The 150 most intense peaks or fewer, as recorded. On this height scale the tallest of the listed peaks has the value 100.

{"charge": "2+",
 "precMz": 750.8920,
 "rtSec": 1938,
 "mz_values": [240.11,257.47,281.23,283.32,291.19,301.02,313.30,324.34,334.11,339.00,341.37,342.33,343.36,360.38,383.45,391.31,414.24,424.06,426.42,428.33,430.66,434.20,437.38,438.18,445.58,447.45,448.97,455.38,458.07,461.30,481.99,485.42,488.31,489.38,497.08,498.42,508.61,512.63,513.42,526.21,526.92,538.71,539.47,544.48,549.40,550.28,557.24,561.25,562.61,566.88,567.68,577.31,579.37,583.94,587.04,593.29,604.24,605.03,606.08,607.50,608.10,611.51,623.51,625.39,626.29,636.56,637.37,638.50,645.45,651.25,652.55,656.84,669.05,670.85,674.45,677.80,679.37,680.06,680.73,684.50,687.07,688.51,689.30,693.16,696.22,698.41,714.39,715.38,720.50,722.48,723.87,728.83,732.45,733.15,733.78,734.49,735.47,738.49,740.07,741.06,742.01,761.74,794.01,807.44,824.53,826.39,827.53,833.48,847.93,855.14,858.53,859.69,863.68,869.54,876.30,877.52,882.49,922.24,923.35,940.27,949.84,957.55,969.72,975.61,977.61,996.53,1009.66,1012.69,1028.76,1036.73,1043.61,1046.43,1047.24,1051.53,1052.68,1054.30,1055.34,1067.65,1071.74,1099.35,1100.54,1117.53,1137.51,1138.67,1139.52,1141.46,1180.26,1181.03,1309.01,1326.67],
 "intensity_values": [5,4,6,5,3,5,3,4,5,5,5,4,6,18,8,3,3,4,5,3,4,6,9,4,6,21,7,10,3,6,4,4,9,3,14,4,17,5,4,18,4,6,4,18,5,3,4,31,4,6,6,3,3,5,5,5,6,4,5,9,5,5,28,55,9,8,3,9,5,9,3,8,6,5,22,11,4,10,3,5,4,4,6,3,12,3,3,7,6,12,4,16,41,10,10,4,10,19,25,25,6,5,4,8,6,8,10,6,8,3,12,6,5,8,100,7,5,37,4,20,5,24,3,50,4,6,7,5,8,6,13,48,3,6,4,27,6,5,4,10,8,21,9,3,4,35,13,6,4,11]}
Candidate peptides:
1) AAIQAAVDSINSGQR | almost certain
Molecular formula: C61H105N21O23; Calculated monoisotopic mass: 1499.7692 Da; Intensity explained: 35%; Backbone bonds with an ion: 10 of 14; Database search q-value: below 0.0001; Source protein: Right handed beta helix domain-containing protein (HYQ45_008337, A0A8I2ZLP5); Protein's organism: Verticillium longisporum; Order not fixed by the main ion series: D8-S9, N11-S12, G13-Q14
Ions assigned:
| m/z | ion |
|---|---|
| 360.38 | y3 |
| 561.25 | y5 |
| 674.45 | y6 |
| 876.30 | y8 |
| 975.61 | y9 |
| 488.31 | y9^2 |
| 1046.43 | y10 |
| 1117.53 | y11 |
| 623.51 | y12^2 |
| 680.06 | y13^2 |
| 455.38 | b5 |
| 526.21 | b6 |
| 625.39 | b7 |
| 827.53 | b9 |
| 940.27 | b10 |
| 1141.46 | b12 |
| 1326.67 | b14 |
| 437.38 | b5-H2O |
| 626.29 | b7 iso1 |
| 1047.24 | y10 iso1 |

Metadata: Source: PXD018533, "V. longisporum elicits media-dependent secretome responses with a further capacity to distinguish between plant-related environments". Species sampled: Verticillium longisporum. Experimental condition: strain: Vl43; material: culture supernatant (exoproteome); medium: simulated xylem medium; time: 4 days in test medium after 4 days pre-culture. Enzymatic digestion was performed using trypsin. Acquired on LTQ Orbitrap Velos with CID. Fragments were measured at unit resolution, so match them within 0.5 m/z.